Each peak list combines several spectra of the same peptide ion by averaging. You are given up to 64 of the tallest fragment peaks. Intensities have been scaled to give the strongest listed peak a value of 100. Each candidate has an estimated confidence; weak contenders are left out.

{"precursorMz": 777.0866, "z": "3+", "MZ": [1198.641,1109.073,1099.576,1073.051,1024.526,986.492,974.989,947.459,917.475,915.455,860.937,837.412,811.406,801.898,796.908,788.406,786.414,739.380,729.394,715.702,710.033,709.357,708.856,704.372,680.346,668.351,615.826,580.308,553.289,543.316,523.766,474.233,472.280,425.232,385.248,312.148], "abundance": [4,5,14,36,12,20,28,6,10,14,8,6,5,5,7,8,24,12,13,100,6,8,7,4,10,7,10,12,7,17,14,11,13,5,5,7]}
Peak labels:
- int(PVD), 312.148
- y(3), 385.248
- int(PVDL), 425.232
- y(4), 472.280
- y(5), 543.316
- int(PVDLQ), 553.289
- b(11)(2+), 615.826
- y(12)(2+), 668.351
- y(19)(3+), 715.702
- y(6), 729.394
- y(20)(3+), 739.380
- y(7), 786.414
- y(14)(2+), 796.908
- y(15)(2+), 860.937
- y(8), 915.455
- y(16)(2+), 917.475
- y(17)(2+), 974.989
- y(9), 986.492
- y(18)(2+), 1024.526
- y(19)(2+), 1073.051
- y(10), 1099.576
- y(11), 1198.641
Peptide: LAPVDLQWAHVLAEGWASPLR, very strong, 99%
Share of listed intensity explained: 78%; Order not shown by the fragments: W8-A9, P19-R21

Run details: The biological material was derived from Zea mays. The spectra were recorded with CID fragmentation.